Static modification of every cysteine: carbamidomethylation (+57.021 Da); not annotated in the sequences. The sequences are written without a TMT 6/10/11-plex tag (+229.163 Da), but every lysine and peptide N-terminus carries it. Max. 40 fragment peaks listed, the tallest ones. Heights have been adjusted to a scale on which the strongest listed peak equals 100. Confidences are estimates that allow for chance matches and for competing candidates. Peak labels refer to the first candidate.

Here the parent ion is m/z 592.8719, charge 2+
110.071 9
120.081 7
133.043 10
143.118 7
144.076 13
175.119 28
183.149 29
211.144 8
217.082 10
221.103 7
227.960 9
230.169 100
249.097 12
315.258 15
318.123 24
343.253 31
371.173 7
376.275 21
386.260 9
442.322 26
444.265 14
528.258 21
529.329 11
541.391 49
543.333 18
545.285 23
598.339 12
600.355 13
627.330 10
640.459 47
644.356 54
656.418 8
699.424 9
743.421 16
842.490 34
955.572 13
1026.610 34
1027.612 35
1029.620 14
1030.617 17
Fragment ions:
y1	175.12
y4	545.29
y5	644.36
y6	743.42
y7	842.49
b1	343.25
b2	442.32
b3	541.39
b4	640.46
y2-NH3	318.12
y4-NH3	528.26
y5-NH3	627.33
a1	315.26
internal PI-CO	183.15
internal PI	211.14
internal PIC	371.17
immonium C(cam)	133.04
whole tag	230.17
First choice: LVVVPICR
Conf.: almost certain, 99%
Modified residues: only the fixed ones
Calculated mass: 1183.7314 Da
Intensity explained: 64%
Taxon: Drosophila melanogaster
Precursor neutral mass: 1183.729 Da

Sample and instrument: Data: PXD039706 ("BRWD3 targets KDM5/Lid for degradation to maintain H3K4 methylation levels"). The sample under study is from Drosophila melanogaster. The sample: material: embryos; time: 18-24 h after egg laying; extract: anti-HA immunoprecipitation; mixed conditions: BRWD3-HA IP and Oregon-R control IP, 3 replicates each. enzyme=trypsin. Instrument = Orbitrap Fusion; fragmentation = HCD.